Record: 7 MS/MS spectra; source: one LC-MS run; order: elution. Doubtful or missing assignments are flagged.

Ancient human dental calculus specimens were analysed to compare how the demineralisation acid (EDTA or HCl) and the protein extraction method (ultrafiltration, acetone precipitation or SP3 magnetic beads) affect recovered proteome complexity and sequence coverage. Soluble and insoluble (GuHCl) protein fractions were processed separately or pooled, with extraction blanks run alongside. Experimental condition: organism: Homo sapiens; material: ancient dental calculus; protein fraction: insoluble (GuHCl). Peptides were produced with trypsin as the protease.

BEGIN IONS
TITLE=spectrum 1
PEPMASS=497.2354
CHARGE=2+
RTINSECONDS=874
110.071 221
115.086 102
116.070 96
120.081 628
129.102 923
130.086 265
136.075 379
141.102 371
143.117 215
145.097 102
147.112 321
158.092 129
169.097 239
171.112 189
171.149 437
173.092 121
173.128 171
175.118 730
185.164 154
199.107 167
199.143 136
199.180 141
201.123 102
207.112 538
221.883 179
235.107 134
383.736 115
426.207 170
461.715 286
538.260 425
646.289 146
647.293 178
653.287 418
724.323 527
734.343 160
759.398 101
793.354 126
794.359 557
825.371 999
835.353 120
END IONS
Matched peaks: 825.37 -> y(7), 175.12 -> y(1), 120.08 -> F immonium, 207.11 -> int FS-CO, 724.32 -> y(6), 538.26 -> y(4), 653.29 -> y(5), 141.10 -> a(2), 461.72 -> y(8)(2+), 169.10 -> b(2), 171.11 -> int PT-CO, 199.11 -> int PT, 235.11 -> int FS, 158.09 -> y(1)-NH3, 173.09 -> int TA, 145.10 -> int TA-CO
Best candidate: APTADFSQ(+0.98)R
Chance of being right: 0.95
Lower-ranked matches: nothing close
PTMs: deamidation on Q8; Theoretical neutral mass: 992.4563 Da; Precursor mass error: -0.1 ppm; Stretches of unproven order: F6-Q8

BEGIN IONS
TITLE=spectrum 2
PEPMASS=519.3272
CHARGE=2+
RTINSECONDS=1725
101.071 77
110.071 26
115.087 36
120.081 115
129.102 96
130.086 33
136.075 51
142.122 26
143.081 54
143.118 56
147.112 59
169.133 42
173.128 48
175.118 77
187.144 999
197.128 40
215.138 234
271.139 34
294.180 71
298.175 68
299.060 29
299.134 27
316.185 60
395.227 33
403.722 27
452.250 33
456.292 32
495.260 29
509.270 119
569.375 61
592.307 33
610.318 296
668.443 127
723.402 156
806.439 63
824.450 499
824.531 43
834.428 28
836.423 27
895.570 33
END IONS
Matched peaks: 668.44 -> y(6), 569.38 -> y(5), 143.08 -> b(2), 824.53 -> y(8), 115.09 -> a(2), 271.14 -> b(4), 895.57 -> y(9), 456.29 -> y(4)
Best candidate: AAAGVVLLRPA
Chance of being right: 0.90
Lower-ranked matches: nothing close
PTMs: none; Theoretical neutral mass: 1036.6393 Da; Precursor mass error: +0.5 ppm; Cleavage: one end was not made by the enzyme; Stretches of unproven order: L8-A11

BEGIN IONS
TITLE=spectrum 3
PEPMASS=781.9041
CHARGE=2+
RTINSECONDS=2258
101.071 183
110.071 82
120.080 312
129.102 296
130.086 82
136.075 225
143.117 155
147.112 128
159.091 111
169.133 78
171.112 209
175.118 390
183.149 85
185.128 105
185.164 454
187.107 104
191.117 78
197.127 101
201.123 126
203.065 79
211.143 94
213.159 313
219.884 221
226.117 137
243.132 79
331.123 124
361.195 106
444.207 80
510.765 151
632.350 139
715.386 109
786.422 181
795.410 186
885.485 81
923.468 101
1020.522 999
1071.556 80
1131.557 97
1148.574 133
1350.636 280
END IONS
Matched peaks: 1020.52 -> y(8), 185.16 -> a(2), 175.12 -> y(1), 213.16 -> b(2), 1350.64 -> y(11), 136.08 -> Y immonium, 795.41 -> y(6), 101.07 -> Q immonium, 510.77 -> y(8)(2+), 632.35 -> y(5), 226.12 -> int QP, 1148.57 -> y(9), 331.12 -> int SN(+0.98)Q, 159.09 -> W immonium, 361.20 -> y(2), 185.13 -> int AL, 187.11 -> int VS, 923.47 -> y(7), 1131.56 -> y(9)-NH3, 203.07 -> int SN(+0.98)
Best candidate: LVSN(+0.98)QPQYSALWR
Chance of being right: 0.95
Lower-ranked matches: nothing close
PTMs: deamidation on N4; Theoretical neutral mass: 1561.7889 Da; Precursor mass error: +3.0 ppm; Stretches of unproven order: L1-V2, S3-N4, S9-L11

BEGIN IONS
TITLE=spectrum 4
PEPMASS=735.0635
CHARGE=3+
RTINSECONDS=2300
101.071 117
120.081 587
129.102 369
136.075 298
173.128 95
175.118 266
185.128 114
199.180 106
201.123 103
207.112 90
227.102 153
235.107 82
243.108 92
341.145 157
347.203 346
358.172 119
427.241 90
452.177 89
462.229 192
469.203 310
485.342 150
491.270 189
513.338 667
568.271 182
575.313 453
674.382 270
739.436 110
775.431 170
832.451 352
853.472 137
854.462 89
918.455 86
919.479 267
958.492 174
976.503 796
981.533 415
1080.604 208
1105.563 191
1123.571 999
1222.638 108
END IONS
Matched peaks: none
Best candidate: no peptide assigned

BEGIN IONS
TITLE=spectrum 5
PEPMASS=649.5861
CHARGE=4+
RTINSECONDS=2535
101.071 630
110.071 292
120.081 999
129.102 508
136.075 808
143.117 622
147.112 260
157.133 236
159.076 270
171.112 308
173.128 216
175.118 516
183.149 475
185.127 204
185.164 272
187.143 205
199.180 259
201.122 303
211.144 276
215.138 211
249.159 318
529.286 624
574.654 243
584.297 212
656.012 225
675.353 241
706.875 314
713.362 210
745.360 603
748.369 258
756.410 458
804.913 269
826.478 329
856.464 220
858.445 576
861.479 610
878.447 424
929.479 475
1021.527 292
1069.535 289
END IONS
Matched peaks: 120.08 -> F immonium, 101.07 -> Q immonium, 529.29 -> y(4), 143.12 -> int GI-CO, 745.36 -> y(6), 858.45 -> y(7), 175.12 -> y(1), 183.15 -> int PL-CO, 929.48 -> y(8), 878.45 -> y(15)(2+), 171.11 -> int GI, 201.12 -> int LS, 110.07 -> H immonium, 1069.54 -> y(19)(2+), 211.14 -> int PL, 159.08 -> b(2), 804.91 -> y(14)(2+), 748.37 -> y(13)(2+), 157.13 -> int AL-CO, 656.01 -> y(17)(3+), 173.13 -> int LS-CO, 584.30 -> y(10)(2+), 713.36 -> y(19)(3+), 185.13 -> int AL
Best candidate: ASQGIDGPLFIGRDTHALSEPAWR selected as M+1
Chance of being right: 0.99
Lower-ranked matches: nothing close
PTMs: none; Theoretical neutral mass: 2593.3037 Da; Stretches of unproven order: A1-S2, Q3-I5, D6-G7, P8-L9, G12-D14, T15-H16, S19-E20, P21-W23

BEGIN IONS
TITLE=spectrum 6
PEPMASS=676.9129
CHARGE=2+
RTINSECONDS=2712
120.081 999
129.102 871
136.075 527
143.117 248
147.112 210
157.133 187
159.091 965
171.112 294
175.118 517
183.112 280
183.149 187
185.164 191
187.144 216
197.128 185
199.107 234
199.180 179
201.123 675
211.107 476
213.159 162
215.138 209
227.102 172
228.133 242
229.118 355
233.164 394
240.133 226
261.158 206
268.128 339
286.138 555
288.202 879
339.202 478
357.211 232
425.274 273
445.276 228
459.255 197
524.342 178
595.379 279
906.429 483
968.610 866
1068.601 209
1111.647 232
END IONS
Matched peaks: 129.10 -> y(1)-H2O, 968.61 -> y(9), 201.12 -> a(2), 286.14 -> b(3), 211.11 -> b(2)-H2O, 229.12 -> b(2), 268.13 -> b(3)-H2O, 595.38 -> int PTILVA, 425.27 -> int PTIL, 357.21 -> y(3)-NH3, 445.28 -> y(4), 147.11 -> y(1), 261.16 -> y(2), 524.34 -> int PTILV
Best candidate: Q(+0.98)VGVPTILVALNK
Chance of being right: 0.99
Lower-ranked matches: nothing close
PTMs: deamidation on Q1; Theoretical neutral mass: 1351.8075 Da; Precursor mass error: +2.8 ppm; Stretches of unproven order: Q1-V2, P5-V9, A10-L11

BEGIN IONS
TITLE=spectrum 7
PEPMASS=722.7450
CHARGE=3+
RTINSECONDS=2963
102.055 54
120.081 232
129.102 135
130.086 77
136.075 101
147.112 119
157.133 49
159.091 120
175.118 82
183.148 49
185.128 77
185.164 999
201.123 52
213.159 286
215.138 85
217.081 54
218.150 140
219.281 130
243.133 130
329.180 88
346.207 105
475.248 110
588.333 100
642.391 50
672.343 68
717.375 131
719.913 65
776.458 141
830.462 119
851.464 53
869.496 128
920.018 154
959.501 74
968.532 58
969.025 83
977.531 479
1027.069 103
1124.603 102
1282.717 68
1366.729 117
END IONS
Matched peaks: 185.16 -> a(2), 213.16 -> b(2), 776.46 -> y(13)(2+), 218.15 -> y(2), 129.10 -> y(1)-H2O, 717.38 -> y(6), 243.13 -> int LE, 869.50 -> y(14)(2+), 159.09 -> W immonium, 830.46 -> y(7), 147.11 -> y(1), 475.25 -> y(4), 346.21 -> y(3), 588.33 -> y(5), 329.18 -> y(3)-NH3, 215.14 -> int LE-CO, 130.09 -> y(1)-NH3, 959.50 -> y(8), 1282.72 -> y(11), 719.91 -> y(12)(2+), 102.06 -> E immonium, 201.12 -> y(2)-NH3
Best candidate: LVDVWLRPLLEIEIEQAK selected as M+2
Chance of being right: 0.90
Lower-ranked matches: nothing close
PTMs: none; Theoretical neutral mass: 2163.2303 Da; Stretches of unproven order: L1-V2, D3-V4, P8-L10